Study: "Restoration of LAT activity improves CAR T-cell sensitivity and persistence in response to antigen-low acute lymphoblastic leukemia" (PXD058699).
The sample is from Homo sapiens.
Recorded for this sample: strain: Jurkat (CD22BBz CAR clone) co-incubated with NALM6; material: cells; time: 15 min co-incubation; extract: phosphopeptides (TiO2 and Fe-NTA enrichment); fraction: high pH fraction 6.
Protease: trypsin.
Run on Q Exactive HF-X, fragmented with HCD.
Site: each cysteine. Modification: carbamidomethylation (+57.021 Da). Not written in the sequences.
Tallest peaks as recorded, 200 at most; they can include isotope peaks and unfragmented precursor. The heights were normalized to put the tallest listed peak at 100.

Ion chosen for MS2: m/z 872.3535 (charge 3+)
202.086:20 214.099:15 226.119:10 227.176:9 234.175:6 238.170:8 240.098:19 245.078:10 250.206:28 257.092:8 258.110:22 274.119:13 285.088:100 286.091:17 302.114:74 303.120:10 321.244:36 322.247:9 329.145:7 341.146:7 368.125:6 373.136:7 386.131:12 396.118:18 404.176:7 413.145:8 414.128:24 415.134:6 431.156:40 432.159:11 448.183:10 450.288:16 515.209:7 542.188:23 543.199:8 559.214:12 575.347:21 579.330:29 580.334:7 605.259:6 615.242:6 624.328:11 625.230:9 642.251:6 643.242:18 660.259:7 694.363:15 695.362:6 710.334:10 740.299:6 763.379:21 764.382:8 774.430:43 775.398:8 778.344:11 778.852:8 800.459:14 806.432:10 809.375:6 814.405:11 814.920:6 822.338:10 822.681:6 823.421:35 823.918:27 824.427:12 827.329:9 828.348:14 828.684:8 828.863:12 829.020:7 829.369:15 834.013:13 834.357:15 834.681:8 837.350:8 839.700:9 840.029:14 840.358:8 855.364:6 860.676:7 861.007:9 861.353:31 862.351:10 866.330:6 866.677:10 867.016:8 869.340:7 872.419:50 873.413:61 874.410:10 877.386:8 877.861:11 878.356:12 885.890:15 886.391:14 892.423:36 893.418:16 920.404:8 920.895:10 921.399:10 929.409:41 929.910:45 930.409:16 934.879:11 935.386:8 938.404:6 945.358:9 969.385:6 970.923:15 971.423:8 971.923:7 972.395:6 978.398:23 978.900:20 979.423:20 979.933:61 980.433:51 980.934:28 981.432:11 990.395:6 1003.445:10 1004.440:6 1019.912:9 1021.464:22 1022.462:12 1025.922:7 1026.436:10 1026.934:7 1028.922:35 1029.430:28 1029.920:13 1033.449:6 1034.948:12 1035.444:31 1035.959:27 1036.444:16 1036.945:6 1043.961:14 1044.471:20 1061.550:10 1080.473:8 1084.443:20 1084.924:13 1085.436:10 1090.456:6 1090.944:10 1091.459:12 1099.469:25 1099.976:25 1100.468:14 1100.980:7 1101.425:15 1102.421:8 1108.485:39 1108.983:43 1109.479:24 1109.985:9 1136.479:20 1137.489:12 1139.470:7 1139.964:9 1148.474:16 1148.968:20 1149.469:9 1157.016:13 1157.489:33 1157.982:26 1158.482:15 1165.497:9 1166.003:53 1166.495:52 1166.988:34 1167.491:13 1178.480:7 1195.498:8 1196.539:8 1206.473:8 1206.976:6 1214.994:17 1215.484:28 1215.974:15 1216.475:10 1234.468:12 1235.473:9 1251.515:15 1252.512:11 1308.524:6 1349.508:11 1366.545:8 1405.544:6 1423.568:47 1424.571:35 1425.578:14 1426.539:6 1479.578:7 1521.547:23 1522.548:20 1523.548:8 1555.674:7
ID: WDEQTSNTK(+4)GDDDEES(ph)DEEAVK(+4) (confident, 99%)
Modifications: a SILAC label on K9, phosphorylation on S16 and a SILAC label on K22
Elemental formula: C101H144[2H]8N27O52P
Calculated monoisotopic mass: 2614.0319 Da
Explained intensity: 60%
Bonds covered: 18 of 21
Protein: U4/U6 small nuclear ribonucleoprotein Prp3 (PRPF3, O43395)
Residues: 604-625
Species: Homo sapiens
Peak annotations:
  250.21 y2 +VK(+4)
  321.24 y3 +A
  450.29 y4 +E
  579.33 y5 +E
  694.36 y6 +D
  990.40 y8 +ES(ph)
  1234.47 y10 +DE
  1349.51 y11 +D
  1521.55 y13 +GD
  827.33 y14^2 +K(+4)
  934.88 y16^2 +NT
  978.40 y17^2 +S
  1028.92 y18^2 +T
  1157.49 y20^2 +EQ
  1214.99 y21^2 +D
  302.11 b2 +WD
  431.16 b3 +E
  559.21 b4 +Q
  660.26 b5 +T
  861.35 b7 +SN
  877.86 b15^2
  763.38 y7-H3PO4
  892.42 y8-H3PO4
  972.40 y8-H2O
  1021.46 y9-H3PO4
  1101.43 y9-H2O
  1136.48 y10-H3PO4
  1251.52 y11-H3PO4
  1366.55 y12-H3PO4
  1423.57 y13-H3PO4
  1555.67 y14-H3PO4
  778.34 y14-H3PO4^2
  828.86 y15-H3PO4^2
  885.89 y16-H3PO4^2
  929.41 y17-H3PO4^2
  969.39 y17-H2O^2
  979.93 y18-H3PO4^2
  1019.91 y18-H2O^2
  1043.96 y19-H3PO4^2
  1084.44 y19-NH3^2
  1108.49 y20-H3PO4^2
  1148.47 y20-H2O^2
  1166.00 y21-H3PO4^2
  1206.47 y21-NH3^2
  413.15 b3-H2O
  542.19 b4-NH3
  642.25 b5-H2O
  643.24 b5-NH3
  945.36 b8-NH3
  1479.58 b13-NH3
  740.30 b13-NH3^2
  869.34 b15-NH3^2
  274.12 a2
  839.70 parent-H3PO4^3
  866.68 parent-NH3^3
  234.18 int(TK(+4))
  240.10 int(EQ-H2O)
  245.08 int(DE)
  258.11 int(EQ)
  373.14 int(DEQ)
  404.18 int(TSNT)
  303.12 b2 iso1
  322.25 y3 iso1
  432.16 b3 iso1
  580.33 y5 iso1
  695.36 y6 iso1
  764.38 y7-H3PO4 iso1
  778.85 y14-H3PO4^2 iso1
  829.37 y15-H3PO4^2 iso1
  840.03 parent-H3PO4^3 iso1
  840.36 parent-H3PO4^3 iso2
  862.35 b7 iso1
  867.02 parent-NH3^3 iso1
  878.36 b15^2 iso1
  886.39 y16-H3PO4^2 iso1
  929.91 y17-H3PO4^2 iso1
  930.41 y17-H3PO4^2 iso2
  935.39 y16^2 iso1
  978.90 y17^2 iso1
  980.43 y18-H3PO4^2 iso1
  980.93 y18-H3PO4^2 iso2
  981.43 y18-H3PO4^2 iso3
  1022.46 y9-H3PO4 iso1
  1029.43 y18^2 iso1
  1044.47 y19-H3PO4^2 iso1
  1102.42 y9-H2O iso1
  1108.98 y20-H3PO4^2 iso1
  1109.48 y20-H3PO4^2 iso2
  1109.99 y20-H3PO4^2 iso3
  1137.49 y10-H3PO4 iso1
  1148.97 y20-H2O^2 iso1
  1149.47 y20-H2O^2 iso2
  1157.98 y20^2 iso1
  1158.48 y20^2 iso2
  1166.50 y21-H3PO4^2 iso1
  1166.99 y21-H3PO4^2 iso2
  1167.49 y21-H3PO4^2 iso3
  1206.98 y21-NH3^2 iso1
  1235.47 y10 iso1
  1252.51 y11-H3PO4 iso1
  1424.57 y13-H3PO4 iso1
  1425.58 y13-H3PO4 iso2
  1522.55 y13 iso1
  1523.55 y13 iso2